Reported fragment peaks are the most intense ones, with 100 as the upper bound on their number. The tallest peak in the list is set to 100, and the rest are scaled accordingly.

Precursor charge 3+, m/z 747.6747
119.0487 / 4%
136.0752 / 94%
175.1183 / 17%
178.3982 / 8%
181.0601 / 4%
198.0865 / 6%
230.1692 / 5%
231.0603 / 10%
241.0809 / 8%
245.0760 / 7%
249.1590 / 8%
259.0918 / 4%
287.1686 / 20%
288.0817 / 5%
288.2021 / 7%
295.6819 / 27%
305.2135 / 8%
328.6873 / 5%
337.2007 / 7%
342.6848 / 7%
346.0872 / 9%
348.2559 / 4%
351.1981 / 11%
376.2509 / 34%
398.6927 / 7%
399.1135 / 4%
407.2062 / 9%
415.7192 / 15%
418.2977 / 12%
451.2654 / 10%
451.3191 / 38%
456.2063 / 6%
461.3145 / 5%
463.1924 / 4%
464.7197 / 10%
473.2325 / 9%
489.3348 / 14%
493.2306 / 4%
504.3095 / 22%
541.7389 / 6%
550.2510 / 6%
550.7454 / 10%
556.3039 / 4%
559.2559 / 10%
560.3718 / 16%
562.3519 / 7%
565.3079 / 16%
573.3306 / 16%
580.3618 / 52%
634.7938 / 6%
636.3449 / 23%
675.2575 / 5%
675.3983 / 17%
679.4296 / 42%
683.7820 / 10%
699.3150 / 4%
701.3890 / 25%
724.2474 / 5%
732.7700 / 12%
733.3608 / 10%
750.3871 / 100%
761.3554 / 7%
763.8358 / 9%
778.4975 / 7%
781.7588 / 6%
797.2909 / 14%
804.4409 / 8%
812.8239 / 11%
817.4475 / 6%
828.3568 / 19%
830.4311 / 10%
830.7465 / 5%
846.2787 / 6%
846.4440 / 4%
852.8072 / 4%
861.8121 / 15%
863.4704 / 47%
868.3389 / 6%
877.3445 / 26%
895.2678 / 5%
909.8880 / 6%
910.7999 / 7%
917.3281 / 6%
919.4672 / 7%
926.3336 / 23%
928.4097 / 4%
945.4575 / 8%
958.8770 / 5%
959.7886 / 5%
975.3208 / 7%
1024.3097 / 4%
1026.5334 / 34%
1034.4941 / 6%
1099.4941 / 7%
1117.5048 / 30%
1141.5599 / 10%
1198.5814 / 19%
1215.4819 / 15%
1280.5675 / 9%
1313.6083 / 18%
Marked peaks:
- 175.12: y1
- 288.20: y2
- 451.27: y3
- 565.31: y4
- 636.34: y5
- 750.39: y6
- 863.47: y7
- 1026.53: y8
- 1141.56: y9
- 1198.58: y10
- 1313.61: y11
- 376.25: b1
- 504.31: b2
- 928.41: b5
- 1215.48: b8
- 733.36: y6-17
- 846.44: y7-17
- 573.33: b3-98
- 701.39: b4-98
- 830.43: b5-98
- 945.46: b6-98
- 1117.50: b8-98
- 1280.57: b9-98
- 348.26: a1
- 245.08: internal ED
- 288.08: internal DGD
- 463.19: internal NANY
- 136.08: imm. Y
- 305.21: cleaved tag
Proposed sequence: [TMTpro]-AQS[Phospho]QEDGDYINANYIR
Assignment confidence: very strong
Other possibilities: none
PTMs: a TMTpro tag on the N-terminus and phosphorylation on S3 | Chemical formula: C86[13C]7H143N24[15N]2O36P | Calculated mass: 2240.0071 Da | Precursor error: -2.2 ppm | Matched intensity: 46% | Bonds covered: 13 of 15 | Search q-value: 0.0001 | Source protein: Tyrosine-protein phosphatase non-receptor type 7 (PTPN7, P35236) | Protein's organism: Homo sapiens | Observed mass: 2240.002 Da | Stretches of unproven order: S3-E5

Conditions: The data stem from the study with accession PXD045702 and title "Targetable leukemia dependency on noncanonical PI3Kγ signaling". Derived from Homo sapiens. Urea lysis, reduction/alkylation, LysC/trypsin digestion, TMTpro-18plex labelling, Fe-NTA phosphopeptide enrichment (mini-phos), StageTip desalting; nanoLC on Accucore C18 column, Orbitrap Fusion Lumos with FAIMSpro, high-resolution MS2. Sample conditions: extract: phosphopeptide enrichment (Fe-NTA). The sample was digested using trypsin. The measurements used Orbitrap Fusion Lumos as the mass spectrometer and HCD for fragmentation.